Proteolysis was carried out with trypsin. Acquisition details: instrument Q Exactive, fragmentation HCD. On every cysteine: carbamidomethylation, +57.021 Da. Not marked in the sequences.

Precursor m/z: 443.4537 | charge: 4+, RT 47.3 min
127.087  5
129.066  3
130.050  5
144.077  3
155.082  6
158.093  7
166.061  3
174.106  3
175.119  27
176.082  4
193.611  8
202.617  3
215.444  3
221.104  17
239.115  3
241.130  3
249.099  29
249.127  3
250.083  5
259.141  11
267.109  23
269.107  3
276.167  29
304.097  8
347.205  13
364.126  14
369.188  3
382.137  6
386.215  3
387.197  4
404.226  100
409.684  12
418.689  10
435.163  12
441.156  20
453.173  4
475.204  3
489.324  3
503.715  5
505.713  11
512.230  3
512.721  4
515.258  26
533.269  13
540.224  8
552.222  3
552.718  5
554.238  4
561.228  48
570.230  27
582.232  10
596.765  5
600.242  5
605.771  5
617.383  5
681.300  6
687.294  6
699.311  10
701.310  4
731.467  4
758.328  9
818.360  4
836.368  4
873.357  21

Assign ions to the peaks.
  175.119 y1
  276.167 y2
  347.205 y3
  174.106 y3^2
  404.226 y4
  202.617 y4^2
  533.269 y5
  267.109 b2
  382.137 b3
  453.173 b4
  600.242 b5
  699.311 b6
  836.368 b7
  418.689 b7^2
  512.721 b9^2
  570.230 b10^2
  158.093 y1-NH3
  259.141 y2-NH3
  386.215 y4-H2O
  387.197 y4-NH3
  193.611 y4-H2O^2
  515.258 y5-H2O
  249.099 b2-H2O
  364.126 b3-H2O
  435.163 b4-H2O
  582.232 b5-H2O
  681.300 b6-H2O
  818.360 b7-H2O
  409.684 b7-H2O^2
  475.204 b8-H2O^2
  503.715 b9-H2O^2
  561.228 b10-H2O^2
  239.115 a2
  129.066 internal-GA
  269.107 internal-HM
  304.097 internal-MGD
  441.156 internal-HMGD

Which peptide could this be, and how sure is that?
EHDAFVHMGDVEGATR (high)

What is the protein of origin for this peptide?
H(2)/formate:CoB-CoM heterodisulfide,ferredoxin reductase subunit A (hdrA, Q6LWL2), residues 101 to 116.

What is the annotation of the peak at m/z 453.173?
m/z 453.173 is due to b4, that is, the first 4 residues (EHDA), charge 1+.

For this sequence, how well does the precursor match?
Theoretical m/z = 443.4521, thus error = +3.7 ppm.